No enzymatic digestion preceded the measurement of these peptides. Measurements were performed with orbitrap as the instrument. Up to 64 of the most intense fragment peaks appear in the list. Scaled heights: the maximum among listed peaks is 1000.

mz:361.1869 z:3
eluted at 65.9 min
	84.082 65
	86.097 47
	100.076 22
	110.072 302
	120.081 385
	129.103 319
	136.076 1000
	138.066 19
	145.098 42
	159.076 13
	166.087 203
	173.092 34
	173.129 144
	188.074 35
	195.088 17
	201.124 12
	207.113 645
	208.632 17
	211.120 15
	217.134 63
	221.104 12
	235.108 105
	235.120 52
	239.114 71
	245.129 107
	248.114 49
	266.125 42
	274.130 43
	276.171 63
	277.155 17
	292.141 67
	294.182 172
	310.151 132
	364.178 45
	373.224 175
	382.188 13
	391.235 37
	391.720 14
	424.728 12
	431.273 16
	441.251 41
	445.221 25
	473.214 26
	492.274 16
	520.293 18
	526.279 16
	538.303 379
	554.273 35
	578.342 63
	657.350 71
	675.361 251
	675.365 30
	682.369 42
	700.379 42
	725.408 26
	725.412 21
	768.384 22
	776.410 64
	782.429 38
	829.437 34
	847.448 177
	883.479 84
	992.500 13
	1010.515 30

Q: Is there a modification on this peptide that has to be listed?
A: No, none to report.

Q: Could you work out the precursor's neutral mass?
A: A neutral mass of 1080.539 Da follows from (m/z − 1.00728) × 3.

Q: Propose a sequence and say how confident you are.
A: {"AYATHPFKF": "99%"}

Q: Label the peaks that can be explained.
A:
84.082 K-NH3 immonium
110.072 H immonium
120.081 F immonium
136.076 Y immonium
145.098 internal AT-CO
166.087 y1
173.092 internal AT
207.113 a2
211.120 internal TH-CO
217.134 internal PF-CO
221.104 internal TH-H2O
235.108 b2
235.120 internal HP
239.114 internal TH
245.129 internal PF
276.171 y2-H2O
277.155 y2-NH3
292.141 internal ATH-H2O
294.182 y2
310.151 internal ATH
373.224 internal PFK
382.188 internal HPF
441.251 y3
473.214 internal YATH
520.293 y4-H2O
538.303 y4
675.361 y5
776.410 y6
829.437 y7-H2O
847.448 y7
992.500 y8-H2O
1010.515 y8

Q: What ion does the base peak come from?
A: The signal at m/z 136.076 corresponds to Y immonium, namely the immonium ion of tyrosine.